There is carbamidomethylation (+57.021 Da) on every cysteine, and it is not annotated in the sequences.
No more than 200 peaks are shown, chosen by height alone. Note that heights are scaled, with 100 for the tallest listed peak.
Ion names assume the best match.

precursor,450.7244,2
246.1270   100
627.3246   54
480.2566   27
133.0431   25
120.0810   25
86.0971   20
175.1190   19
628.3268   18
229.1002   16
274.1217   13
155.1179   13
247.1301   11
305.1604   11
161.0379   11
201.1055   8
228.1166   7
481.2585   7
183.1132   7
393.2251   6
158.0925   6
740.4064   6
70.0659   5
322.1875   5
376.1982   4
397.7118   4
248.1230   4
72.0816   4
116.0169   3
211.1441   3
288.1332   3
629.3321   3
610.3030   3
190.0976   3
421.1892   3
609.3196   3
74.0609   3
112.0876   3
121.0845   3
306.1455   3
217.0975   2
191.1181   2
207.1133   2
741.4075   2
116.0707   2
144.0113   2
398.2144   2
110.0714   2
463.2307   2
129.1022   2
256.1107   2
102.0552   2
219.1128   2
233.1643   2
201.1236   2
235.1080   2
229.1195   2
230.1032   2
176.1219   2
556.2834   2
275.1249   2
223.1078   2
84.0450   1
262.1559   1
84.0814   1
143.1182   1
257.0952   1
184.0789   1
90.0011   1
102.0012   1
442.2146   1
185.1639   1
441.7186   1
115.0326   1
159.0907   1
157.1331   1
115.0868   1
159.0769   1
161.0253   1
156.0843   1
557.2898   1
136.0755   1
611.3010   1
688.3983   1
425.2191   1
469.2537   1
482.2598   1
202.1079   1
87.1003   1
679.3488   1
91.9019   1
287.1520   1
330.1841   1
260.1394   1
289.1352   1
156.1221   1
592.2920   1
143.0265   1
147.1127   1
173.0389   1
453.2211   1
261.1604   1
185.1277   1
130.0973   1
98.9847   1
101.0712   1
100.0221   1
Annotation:
86.0971: imm L/I
87.1003: imm L/I isotope
112.0876: imm R-NH3
120.0810: imm F
121.0845: imm F isotope
133.0431: a1
158.0925: y1-NH3
159.0769: int. SA
175.1190: y1
176.1219: y1 isotope
191.1181: int. AF-CO
207.1133: int. FS-CO
217.0975: int. FS-H2O
219.1128: int. AF
233.1643: int. LF-CO
235.1080: int. FS
246.1270: a2
247.1301: a2 isotope
256.1107: b2-H2O
261.1604: int. LF
274.1217: b2
275.1249: b2 isotope
288.1332: int. FSA-H2O
289.1352: int. FSA-H2O isotope
305.1604: y2-NH3
306.1455: int. FSA
322.1875: y2
376.1982: y3-NH3
393.2251: y3
421.1892: b3
441.7186: precursor-H2O(2+)
442.2146: precursor-NH3(2+)
463.2307: y4-NH3
480.2566: y4
481.2585: y4 isotope
482.2598: y4 2nd isotope
609.3196: y5-H2O
610.3030: y5-NH3
611.3010: y5-NH3 isotope
627.3246: y5
628.3268: y5 isotope
629.3321: y5 2nd isotope
740.4064: y6
741.4075: y6 isotope
Ranking:
1. CLFSAFR [near certain, 99%]
Modified residues: only the fixed ones | Monoisotopic mass: 899.4324 Da | Mass error: +2.1 ppm | Backbone bonds with an ion: 6 of 6 | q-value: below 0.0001 | Protein match: Probable ATP-dependent RNA helicase DHX40 (DHX40, Q8IX18)

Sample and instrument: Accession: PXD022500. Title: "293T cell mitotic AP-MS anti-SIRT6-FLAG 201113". Sampled organism(s): Homo sapiens. Conditions of this sample: strain: HEK293T; material: cells; treatment: paclitaxel (mitotic arrest); time: mitosis; medium: DMEM with 10% fetal bovine serum; extract: anti-FLAG immunoprecipitation, in-gel digest. The proteins underwent trypsin digestion. Note that the data were acquired on Q Exactive HF with HCD fragmentation.